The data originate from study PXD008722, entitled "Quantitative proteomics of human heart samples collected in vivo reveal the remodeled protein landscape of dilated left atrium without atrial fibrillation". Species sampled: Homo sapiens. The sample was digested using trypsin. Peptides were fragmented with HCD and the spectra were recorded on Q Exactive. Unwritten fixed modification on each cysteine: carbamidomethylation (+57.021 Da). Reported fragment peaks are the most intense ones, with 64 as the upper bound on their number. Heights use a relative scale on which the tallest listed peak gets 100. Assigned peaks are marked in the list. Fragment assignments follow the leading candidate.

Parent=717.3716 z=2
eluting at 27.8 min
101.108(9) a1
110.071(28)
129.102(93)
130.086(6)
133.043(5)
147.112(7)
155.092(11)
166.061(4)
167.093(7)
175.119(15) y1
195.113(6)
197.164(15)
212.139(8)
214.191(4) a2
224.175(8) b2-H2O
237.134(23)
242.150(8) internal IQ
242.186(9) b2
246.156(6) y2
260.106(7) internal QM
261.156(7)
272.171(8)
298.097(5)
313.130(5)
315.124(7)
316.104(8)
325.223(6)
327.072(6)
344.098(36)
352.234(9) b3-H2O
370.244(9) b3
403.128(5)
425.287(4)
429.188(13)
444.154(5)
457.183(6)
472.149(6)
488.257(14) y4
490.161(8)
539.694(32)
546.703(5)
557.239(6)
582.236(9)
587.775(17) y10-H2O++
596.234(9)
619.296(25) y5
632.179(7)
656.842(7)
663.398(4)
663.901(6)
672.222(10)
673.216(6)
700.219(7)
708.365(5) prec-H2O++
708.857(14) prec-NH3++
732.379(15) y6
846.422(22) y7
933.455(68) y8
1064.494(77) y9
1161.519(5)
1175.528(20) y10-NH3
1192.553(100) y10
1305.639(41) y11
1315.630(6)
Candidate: KIQMSNLMNQAR (very strong, 99%)
Mods: none
Calculated mass: 1432.7279 Da
Explained intensity: 52%
Backbone bonds with an ion: 10 of 11
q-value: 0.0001
Species: Homo sapiens
Observed mass: 1432.729 Da
Order not fixed by the main ion series: N9-Q10